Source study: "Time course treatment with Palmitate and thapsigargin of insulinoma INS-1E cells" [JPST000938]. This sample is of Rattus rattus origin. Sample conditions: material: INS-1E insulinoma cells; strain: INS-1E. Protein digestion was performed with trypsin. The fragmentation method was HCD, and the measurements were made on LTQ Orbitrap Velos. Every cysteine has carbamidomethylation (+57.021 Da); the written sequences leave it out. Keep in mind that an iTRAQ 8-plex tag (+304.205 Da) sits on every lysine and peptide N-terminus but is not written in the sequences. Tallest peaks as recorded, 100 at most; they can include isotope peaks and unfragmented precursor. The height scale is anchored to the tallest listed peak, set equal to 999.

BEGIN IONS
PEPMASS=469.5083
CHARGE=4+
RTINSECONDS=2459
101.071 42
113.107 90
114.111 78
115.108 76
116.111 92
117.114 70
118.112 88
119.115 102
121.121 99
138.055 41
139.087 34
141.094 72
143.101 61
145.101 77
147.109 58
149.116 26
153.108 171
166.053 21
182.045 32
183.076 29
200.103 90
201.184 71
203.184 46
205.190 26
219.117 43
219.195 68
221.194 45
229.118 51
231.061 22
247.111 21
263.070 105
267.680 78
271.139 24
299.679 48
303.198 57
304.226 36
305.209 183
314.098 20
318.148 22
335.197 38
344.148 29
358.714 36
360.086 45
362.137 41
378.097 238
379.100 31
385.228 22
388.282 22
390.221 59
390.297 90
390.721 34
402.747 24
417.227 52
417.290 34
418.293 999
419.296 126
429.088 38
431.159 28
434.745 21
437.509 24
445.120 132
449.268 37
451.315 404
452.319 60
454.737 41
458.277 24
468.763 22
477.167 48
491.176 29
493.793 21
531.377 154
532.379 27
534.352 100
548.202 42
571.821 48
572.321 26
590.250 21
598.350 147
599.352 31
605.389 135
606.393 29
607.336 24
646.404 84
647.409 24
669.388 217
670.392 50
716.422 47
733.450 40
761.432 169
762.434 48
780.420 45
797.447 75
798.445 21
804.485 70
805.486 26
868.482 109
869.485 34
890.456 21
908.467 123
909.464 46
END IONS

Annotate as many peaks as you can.
451.315 (y1 +K), 598.350 (y2 +M[Oxidation]), 299.679 (y2(2+)), 669.388 (y3 +A), 335.197 (y3(2+)), 797.447 (y4 +Q), 868.482 (y5 +A), 434.745 (y5(2+)), 418.293 (b1 +L), 531.377 (b2 +I), 646.404 (b3 +D), 761.432 (b4 +D), 908.467 (b5 +M[Oxidation]), 534.352 (y2-CH4SO), 267.680 (y2-CH4SO(2+)), 605.389 (y3-CH4SO), 303.198 (y3-CH4SO(2+)), 733.450 (y4-CH4SO), 780.420 (y4-NH3), 804.485 (y5-CH4SO), 402.747 (y5-CH4SO(2+)), 890.456 (b5-H2O), 390.297 (a1), 200.103 (int. AQ), 219.117 (int. M[Oxidation]V-CO), 229.118 (int. ID), 231.061 (int. DD), 247.111 (int. M[Oxidation]V), 263.070 (int. DM[Oxidation]), 271.139 (int. AQA), 318.148 (int. M[Oxidation]VA), 344.148 (int. IDD), 362.137 (int. DM[Oxidation]V), 378.097 (int. DDM[Oxidation]), 477.167 (int. DDM[Oxidation]V), 491.176 (int. IDDM[Oxidation]), 101.071 (imm(Q)), 305.209 (whole tag), 113.107 (reporter ion), 114.111 (reporter ion), 115.108 (reporter ion), 116.111 (reporter ion), 117.114 (reporter ion), 118.112 (reporter ion), 119.115 (reporter ion), 121.121 (reporter ion), 379.100 (int. DDM[Oxidation] 13C), 419.296 (b1 13C), 452.319 (y1 13C), 532.379 (b2 13C), 599.352 (y2 13C), 606.393 (y3-CH4SO 13C), 647.409 (b3 13C), 670.392 (y3 13C), 762.434 (b4 13C), 798.445 (y4 13C), 805.486 (y5-CH4SO 13C), 869.485 (y5 13C), 909.464 (b5 13C)

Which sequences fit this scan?
* LIDDM[Oxidation]VAQAM[Oxidation]K - high

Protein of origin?
Isocitrate dehydrogenase [NADP] cytoplasmic (Idh1, P41562, Rattus norvegicus), residues 250 to 260 (shared; other genes: 1).

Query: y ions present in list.
y1, y2, y3, y4 and y5.